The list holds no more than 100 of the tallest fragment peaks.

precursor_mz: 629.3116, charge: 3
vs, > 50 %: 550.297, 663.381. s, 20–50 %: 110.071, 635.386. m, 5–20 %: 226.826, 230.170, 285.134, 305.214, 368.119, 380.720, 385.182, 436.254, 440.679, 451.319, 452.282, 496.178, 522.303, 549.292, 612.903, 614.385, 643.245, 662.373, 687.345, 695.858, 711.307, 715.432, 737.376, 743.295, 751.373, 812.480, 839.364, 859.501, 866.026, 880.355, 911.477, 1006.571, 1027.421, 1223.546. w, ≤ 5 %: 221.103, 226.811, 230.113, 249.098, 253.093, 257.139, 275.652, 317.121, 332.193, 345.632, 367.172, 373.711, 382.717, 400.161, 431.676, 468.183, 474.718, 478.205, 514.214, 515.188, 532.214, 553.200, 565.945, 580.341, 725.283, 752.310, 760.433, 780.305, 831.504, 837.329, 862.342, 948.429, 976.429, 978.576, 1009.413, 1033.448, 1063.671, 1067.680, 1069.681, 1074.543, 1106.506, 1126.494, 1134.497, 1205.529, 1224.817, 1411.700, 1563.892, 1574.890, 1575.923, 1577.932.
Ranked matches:
1) (+304.21)-MNIPVFHDDQHGTA [99%]
Calculated monoisotopic mass: 1884.9113 Da | Intensity explained: 69% | Bonds covered: 9 of 13 | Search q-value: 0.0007 | Observed mass: 1884.913 Da | Cleavage: one end was not made by the enzyme | Order not shown by the fragments: H11-A14
Assigned peaks:
110.071	Imm-H
230.113	y3-H2O
253.093	internal HD
257.139	internal FH-CO
285.134	internal FH
305.214	whole tag
367.172	y4-H2O
368.119	internal HDD
385.182	y4
400.161	internal FHD
431.676	y8-H2O++
436.254	b1
440.679	y8++
496.178	internal HDDQ
514.214	y9++
515.188	internal FHDD
522.303	a2
550.297	b2
635.386	a3
663.381	b3
687.345	b9++
711.307	internal PVFHDD
725.283	y7-H2O
743.295	y7
751.373	b10++
760.433	b4
831.504	a5
859.501	b5
862.342	y8-H2O
880.355	y8
978.576	a6
1006.571	b6
1009.413	y9-H2O
1027.421	y9
1126.494	y10
1205.529	y11-H2O
1223.546	y11

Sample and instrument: Digestion was done with trypsin. Analysis was carried out on Orbitrap Fusion Lumos.